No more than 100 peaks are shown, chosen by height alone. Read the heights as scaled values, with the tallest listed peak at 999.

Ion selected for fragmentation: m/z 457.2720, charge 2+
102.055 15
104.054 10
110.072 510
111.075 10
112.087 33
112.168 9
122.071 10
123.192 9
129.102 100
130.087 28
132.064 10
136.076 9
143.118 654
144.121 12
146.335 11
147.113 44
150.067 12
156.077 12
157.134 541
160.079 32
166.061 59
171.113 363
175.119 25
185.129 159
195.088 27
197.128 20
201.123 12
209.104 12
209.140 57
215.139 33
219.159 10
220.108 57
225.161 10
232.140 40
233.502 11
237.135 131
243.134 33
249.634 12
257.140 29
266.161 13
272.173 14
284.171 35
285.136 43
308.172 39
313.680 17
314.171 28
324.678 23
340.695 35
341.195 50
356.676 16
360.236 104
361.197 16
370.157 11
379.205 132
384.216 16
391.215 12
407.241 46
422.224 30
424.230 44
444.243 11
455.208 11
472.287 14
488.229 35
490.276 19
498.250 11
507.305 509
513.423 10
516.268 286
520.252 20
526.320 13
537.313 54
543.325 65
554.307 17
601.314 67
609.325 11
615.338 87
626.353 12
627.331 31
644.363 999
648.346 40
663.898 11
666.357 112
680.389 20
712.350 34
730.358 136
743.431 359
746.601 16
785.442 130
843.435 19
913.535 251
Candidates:
- GIVHFGRK (0.99)
Chemical formula: C42H68N14O9
Precursor error: +0.1 ppm
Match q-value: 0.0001
Source protein: Iron-sulfur cluster assembly protein SufB (sufB, O32162)
Location: 358-365
Order not fixed by the main ion series: G1-I2, G6-R7
Labelled peaks: y5 644.363; a2 143.118; imm(H) 110.072; y4 507.305; b2 171.113; y6 743.431; parent 913.535; int. VH 237.135; y3 360.236; y1-H2O 129.102; int. VH-CO 209.140; b4 407.241; y1 147.113; int. HF 285.136; imm(R-NH3) 112.087; y5-NH3 627.331; int. HF-CO 257.140; y5-NH3^2 314.171; y1-NH3 130.087; y4-NH3 490.276; b5 554.307; int. FGR 361.197; b7^2 384.216; a2 13C 144.121; imm(H) 13C 111.075

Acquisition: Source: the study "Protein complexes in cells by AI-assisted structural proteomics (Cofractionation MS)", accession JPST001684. Derived from Bacillus subtilis subsp. subtilis str. 168. Recorded for this sample: strain: 168. The protease here was trypsin. For these measurements the instrument was Q Exactive.